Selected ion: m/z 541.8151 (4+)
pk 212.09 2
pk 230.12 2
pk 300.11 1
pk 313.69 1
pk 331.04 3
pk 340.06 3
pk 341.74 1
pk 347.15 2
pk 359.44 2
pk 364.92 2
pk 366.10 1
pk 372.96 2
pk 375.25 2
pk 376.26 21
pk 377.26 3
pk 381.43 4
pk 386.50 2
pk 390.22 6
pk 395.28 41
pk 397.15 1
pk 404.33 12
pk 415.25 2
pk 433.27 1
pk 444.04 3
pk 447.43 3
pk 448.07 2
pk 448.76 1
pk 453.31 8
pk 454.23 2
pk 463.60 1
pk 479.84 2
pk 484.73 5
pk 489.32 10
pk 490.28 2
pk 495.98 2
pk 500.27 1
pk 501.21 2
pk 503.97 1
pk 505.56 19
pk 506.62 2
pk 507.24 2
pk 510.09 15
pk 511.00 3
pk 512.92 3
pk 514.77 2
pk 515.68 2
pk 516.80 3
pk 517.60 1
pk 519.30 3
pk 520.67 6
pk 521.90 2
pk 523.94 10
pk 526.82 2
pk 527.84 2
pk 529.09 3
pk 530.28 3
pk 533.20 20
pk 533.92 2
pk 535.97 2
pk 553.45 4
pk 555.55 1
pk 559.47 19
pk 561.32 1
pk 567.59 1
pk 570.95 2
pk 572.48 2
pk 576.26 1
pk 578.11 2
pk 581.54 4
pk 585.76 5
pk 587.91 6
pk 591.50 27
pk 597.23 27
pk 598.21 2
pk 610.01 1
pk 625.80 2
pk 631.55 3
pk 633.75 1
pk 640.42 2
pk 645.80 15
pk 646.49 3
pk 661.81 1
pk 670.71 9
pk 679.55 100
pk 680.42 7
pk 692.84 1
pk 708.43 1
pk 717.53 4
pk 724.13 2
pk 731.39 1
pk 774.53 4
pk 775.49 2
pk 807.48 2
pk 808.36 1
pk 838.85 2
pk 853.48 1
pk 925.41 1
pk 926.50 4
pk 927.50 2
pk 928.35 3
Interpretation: GATYGK[+229.1629]PVHHGVNQLK[+229.1629]
Confidence: 99%
Modified residues: a TMT 6/10/11-plex tag on K6 and a TMT 6/10/11-plex tag on K16
Calculated mass: 2163.2319 Da
Cleavages seen: 8 of 15
Stretches of unproven order: G1-T3, Y4-K6, P7-V8, H10-V12
Interpreted peaks: b3-H2O (212.09) | b3 (230.12) | y1 (376.26) | y1 isotope (377.26) | b6-H2O++ (395.28) | b6++ (404.33) | y2 (489.32) | y2 isotope (490.28) | b14+++ (559.47) | b9++ (570.95) | y8++ (581.54) | b15+++ (597.23) | y13+++ (645.80) | y10++ (679.55) | b12++ (717.53) | b13++ (774.53) | b6 (807.48) | b6 isotope (808.36)

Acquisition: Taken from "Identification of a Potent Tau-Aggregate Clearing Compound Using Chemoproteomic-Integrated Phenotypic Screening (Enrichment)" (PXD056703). In terms of species, the sample is from Homo sapiens. Chemoproteomic target identification for a tau-aggregate clearing compound: SH-SY5Y cells were treated with photoaffinity/alkyne probe compounds with or without excess competitor compound, and probe-labelled proteins were enriched and quantified by TMT multiplexing. The study aims to find the protein targets (e.g. ER thioredoxin-domain proteins) that mediate tau aggregate clearance. Sample details: strain: SH-SY5Y; material: cell lysate; extract: streptavidin enrichment of probe-labelled proteins. Enzymatic digestion was performed using trypsin. Acquisition: CID on Orbitrap Fusion Lumos. Expect fragment mass errors of up to 0.5 m/z.